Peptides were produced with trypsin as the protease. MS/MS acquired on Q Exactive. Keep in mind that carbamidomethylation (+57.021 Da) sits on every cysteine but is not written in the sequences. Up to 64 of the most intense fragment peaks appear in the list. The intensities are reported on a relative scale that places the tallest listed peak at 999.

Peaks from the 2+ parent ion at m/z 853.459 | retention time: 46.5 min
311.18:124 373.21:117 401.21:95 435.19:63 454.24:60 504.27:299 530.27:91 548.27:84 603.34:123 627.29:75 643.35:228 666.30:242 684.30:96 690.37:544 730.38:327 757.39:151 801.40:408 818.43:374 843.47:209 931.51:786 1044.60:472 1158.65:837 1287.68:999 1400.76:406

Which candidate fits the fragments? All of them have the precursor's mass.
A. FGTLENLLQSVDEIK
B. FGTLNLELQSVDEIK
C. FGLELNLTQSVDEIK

Candidate A.

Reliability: 0.99
Annotated peaks:
401.21 → b4-H2O
504.27 → y4
530.27 → b5-H2O
548.27 → b5
603.34 → y5
690.37 → y6
757.39 → b7-H2O
801.40 → y7-NH3
818.43 → y7
931.51 → y8
1044.60 → y9
1158.65 → y10
1287.68 → y11
1400.76 → y12